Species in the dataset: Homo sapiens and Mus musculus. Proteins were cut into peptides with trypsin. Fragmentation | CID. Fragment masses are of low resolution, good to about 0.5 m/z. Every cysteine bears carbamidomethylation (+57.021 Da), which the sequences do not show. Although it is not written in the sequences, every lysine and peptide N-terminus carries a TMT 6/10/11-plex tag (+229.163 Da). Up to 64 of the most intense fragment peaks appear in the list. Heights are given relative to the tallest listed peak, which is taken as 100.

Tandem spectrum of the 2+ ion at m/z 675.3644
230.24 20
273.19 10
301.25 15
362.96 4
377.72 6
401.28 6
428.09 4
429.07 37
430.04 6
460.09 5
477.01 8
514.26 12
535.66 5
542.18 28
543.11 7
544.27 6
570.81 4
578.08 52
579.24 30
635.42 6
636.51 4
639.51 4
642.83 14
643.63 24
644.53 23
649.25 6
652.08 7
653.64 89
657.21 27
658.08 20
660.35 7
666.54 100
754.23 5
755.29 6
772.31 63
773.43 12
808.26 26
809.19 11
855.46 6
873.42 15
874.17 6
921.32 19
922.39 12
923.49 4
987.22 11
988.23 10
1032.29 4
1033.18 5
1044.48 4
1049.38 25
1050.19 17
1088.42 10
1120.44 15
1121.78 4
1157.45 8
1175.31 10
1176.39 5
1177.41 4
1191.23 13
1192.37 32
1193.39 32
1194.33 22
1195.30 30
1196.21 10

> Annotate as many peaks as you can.
362.96 = y3 | 477.01 = y4 | 578.08 = y5 | 808.26 = y7 | 921.32 = y8 | 1049.38 = y9 | 301.25 = b1 | 429.07 = b2 | 542.18 = b3 | 772.31 = b5 | 873.42 = b6 | 987.22 = b7 | 1088.42 = b8 | 1175.31 = b9 | 460.09 = y4-17 | 1032.29 = y9-17 | 754.23 = b5-18 | 755.29 = b5-17 | 855.46 = b6-18 | 1157.45 = b9-18 | 273.19 = a1 | 401.28 = a2 | 514.26 = a3 | 666.54 = parent-18^2 | 430.04 = b2 13C | 543.11 = b3 13C | 773.43 = b5 13C | 809.19 = y7 13C | 922.39 = y8 13C | 1050.19 = y9 13C | 1176.39 = b9 13C

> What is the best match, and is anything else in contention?
AQITETNTSR
Certainty: 99%

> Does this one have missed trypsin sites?
Missed sites: 0.

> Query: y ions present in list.
y3, y4, y5, y7, y8 and y9.

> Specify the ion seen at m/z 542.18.
The peak at m/z 542.18 is b3: the first 3 residues (AQI), charge 1+.

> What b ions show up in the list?
b1, b2, b3, b5, b6, b7, b8 and b9.